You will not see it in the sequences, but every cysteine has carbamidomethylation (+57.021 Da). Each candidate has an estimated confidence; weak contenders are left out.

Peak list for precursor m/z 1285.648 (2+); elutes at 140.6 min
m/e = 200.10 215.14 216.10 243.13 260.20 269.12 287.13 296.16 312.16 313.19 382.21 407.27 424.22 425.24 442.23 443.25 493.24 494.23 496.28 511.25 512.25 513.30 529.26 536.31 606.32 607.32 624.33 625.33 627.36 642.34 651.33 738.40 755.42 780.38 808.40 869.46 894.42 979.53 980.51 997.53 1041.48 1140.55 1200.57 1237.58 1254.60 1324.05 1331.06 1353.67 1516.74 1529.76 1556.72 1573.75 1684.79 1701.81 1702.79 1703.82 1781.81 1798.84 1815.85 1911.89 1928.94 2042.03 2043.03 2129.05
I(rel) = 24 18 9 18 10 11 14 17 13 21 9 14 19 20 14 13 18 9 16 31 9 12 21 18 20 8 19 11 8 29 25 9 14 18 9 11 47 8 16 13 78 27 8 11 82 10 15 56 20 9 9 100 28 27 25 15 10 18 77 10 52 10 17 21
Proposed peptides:
1) EIAQSLLNQGYVNVFNEDEFLK: confident, 99%
PTMs: none
Monoisotopic mass: 2569.2700 Da
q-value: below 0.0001
Protein's organism: Aquifex aeolicus
Observed mass: 2569.281 Da
Peaks accounted for:
- 1573.75: y13
- 1254.60: y10
- 1041.48: y8
- 1815.85: y15
- 1353.67: y11
- 1928.94: y16
- 894.42: y7
- 511.25: b5-H2O
- 642.34: b6
- 1684.79: y14-NH3
- 1140.55: y9
- 1701.81: y14
- 651.33: y5
- 200.10: internal AQ
- 2129.05: y18
- 313.19: internal IAQ
- 529.26: b5
- 1516.74: y12
- 424.22: b4-H2O
- 624.33: b6-H2O
- 780.38: y6
- 243.13: b2
- 536.31: y4
- 1798.84: y15-NH3
- 215.14: a2
- 2043.03: y17 M+1
- 296.16: b3-H2O
- 980.51: b9-NH3
- 755.42: b7
- 287.13: internal AQS
- 442.23: b4
- 407.27: y3
- 997.53: b9
- 269.12: internal AQS-H2O
- 1237.58: y10-NH3
- 869.46: b8
- 1911.89: y16-NH3
- 2042.03: y17
- 260.20: y2
- 1556.72: y13-NH3
- 216.10: internal QS
- 738.40: b7-NH3
- 1200.57: b11-NH3
- 979.53: b9-H2O

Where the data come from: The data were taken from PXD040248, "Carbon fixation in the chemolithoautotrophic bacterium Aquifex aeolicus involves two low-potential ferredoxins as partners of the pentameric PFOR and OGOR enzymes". Sample: Aquifex aeolicus. Shotgun proteomic profiling of the chemolithoautotrophic hyperthermophile Aquifex aeolicus grown on hydrogen, thiosulfate and CO2, to check which carbon fixation enzymes (reverse TCA cycle, putative Wood-Ljungdahl-like pathway) are produced. These two runs are duplicate total-protein extracts prepared with the S-Trap method; there is no experimental contrast. The sample: strain: VF5; material: cells; medium: SME mineral medium with H2/CO2 and thiosulfate; time: late exponential phase; extract: soluble fraction. Proteins were digested with trypsin. MS/MS on Q Exactive, fragmentation by HCD.